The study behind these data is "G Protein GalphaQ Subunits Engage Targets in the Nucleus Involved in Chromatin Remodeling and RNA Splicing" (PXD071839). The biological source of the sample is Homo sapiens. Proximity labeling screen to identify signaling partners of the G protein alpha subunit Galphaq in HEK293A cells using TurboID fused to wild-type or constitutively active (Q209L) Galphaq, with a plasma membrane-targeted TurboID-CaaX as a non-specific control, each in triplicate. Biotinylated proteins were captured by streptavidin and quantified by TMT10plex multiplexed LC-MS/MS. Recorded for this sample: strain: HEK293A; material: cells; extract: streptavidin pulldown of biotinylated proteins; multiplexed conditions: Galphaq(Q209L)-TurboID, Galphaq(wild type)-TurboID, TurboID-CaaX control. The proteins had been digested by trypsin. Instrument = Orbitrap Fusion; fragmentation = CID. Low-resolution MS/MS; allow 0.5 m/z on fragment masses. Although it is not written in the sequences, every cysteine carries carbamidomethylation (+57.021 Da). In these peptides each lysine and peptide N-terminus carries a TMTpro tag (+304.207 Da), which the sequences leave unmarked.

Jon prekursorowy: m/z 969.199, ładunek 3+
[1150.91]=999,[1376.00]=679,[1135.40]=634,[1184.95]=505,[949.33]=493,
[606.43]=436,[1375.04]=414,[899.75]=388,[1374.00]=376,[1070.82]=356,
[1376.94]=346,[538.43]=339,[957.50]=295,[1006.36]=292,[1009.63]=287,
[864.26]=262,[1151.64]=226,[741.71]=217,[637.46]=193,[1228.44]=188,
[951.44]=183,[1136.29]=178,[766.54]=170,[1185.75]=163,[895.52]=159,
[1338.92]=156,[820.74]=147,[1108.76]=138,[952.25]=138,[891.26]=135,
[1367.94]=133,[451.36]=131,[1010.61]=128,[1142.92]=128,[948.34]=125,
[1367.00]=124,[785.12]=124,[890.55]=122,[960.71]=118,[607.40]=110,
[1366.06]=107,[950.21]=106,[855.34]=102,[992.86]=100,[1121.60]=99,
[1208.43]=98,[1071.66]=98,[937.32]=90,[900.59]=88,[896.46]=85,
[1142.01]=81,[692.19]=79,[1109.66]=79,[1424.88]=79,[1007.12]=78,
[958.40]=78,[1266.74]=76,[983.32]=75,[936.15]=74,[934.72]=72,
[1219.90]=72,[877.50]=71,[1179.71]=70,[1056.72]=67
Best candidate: SVDNRPQAPLVSASAVNEEVSK
P(correct): 99%
Molecular formula: C112[13C]14H211N31[15N]4O42
Calculated monoisotopic mass: 2904.5802 Da
Matched intensity: 58%
Bond coverage: 14 of 21
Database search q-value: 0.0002
Protein match: Brefeldin A-inhibited guanine nucleotide-exchange protein 1 (ARFGEF1, Q9Y6D6)
Order not shown by the fragments: S1-V2, N4-L10
Peak assignments:
451.36	y(1)
538.43	y(2)
606.43	b(3)
607.40	b(3) isotope
637.46	y(3)
692.19	b(10) 2+
741.71	b(11) 2+
766.54	y(4)
785.12	b(12) 2+
820.74	b(13) 2+
864.26	b(14) 2+
877.50	y(5)-H2O
890.55	b(15)-H2O 2+
895.52	y(5)
896.46	y(5) isotope
899.75	b(15) 2+
949.33	b(16) 2+
1006.36	b(17) 2+
1009.63	y(6)
1010.61	y(6) isotope
1070.82	b(18) 2+
1108.76	y(7)
1109.66	y(7) isotope
1135.40	b(19) 2+
1150.91	y(19) 2+
1179.71	y(8)
1184.95	b(20) 2+
1208.43	y(20) 2+
1228.44	b(21) 2+
1266.74	y(9)
1424.88	y(11)